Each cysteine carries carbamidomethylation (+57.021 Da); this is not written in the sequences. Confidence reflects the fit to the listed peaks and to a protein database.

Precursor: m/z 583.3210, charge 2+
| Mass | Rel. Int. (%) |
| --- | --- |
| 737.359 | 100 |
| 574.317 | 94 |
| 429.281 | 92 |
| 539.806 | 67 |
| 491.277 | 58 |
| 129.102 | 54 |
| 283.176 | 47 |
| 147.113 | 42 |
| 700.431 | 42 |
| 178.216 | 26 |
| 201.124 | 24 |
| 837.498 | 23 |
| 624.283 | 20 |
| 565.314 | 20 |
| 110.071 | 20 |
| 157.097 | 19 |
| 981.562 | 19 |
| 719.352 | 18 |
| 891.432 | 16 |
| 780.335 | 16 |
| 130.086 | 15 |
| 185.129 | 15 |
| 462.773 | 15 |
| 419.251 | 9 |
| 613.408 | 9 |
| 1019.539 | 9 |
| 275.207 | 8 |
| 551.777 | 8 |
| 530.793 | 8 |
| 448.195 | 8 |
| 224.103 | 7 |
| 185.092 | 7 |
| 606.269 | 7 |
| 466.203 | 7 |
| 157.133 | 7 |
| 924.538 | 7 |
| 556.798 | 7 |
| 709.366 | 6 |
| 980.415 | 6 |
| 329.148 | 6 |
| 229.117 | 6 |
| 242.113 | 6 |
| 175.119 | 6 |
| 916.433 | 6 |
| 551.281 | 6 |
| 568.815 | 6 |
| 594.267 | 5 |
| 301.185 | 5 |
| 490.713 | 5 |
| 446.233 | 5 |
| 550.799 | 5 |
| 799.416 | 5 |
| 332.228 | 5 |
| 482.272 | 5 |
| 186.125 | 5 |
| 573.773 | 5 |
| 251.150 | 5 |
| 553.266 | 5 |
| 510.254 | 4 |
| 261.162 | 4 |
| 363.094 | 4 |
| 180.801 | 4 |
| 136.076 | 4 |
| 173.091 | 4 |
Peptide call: SPGSHSALPGKK, 0.99
Monoisotopic mass: 1164.6251 Da
Share of listed intensity explained: 82%
Bond coverage: 11 of 11
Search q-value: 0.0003
Neutral mass: 1164.627 Da
Peptide ends: one end was not made by the enzyme
Order not shown by the fragments: none
Labelled peaks: 147.11 (y1), 275.21 (y2), 332.23 (y3), 429.28 (y4), 613.41 (y6), 700.43 (y7), 837.50 (y8), 419.25 (y8 2+), 924.54 (y9), 462.77 (y9 2+), 981.56 (y10), 491.28 (y10 2+), 539.81 (y11 2+), 185.09 (b2), 242.11 (b3), 329.15 (b4), 466.20 (b5), 624.28 (b7), 737.36 (b8), 891.43 (b10), 1019.54 (b11), 510.25 (b11 2+), 129.10 (y1-H2O), 130.09 (y1-NH3), 482.27 (y10-H2O 2+), 530.79 (y11-H2O 2+), 224.10 (b3-H2O), 448.20 (b5-H2O), 606.27 (b7-H2O), 719.35 (b8-H2O), 157.10 (a2), 709.37 (a8), 574.32 (precursor-H2O 2+), 157.13 (internal-AL-CO), 185.13 (internal-AL), 186.13 (internal-GK), 283.18 (internal-PGK), 110.07 (imm H)

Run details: Sample conditions: run type: standard; material: synthetic tryptic peptide pool. The measurements used Orbitrap Fusion ETD as the mass spectrometer and HCD for fragmentation. Material: synthetic peptides.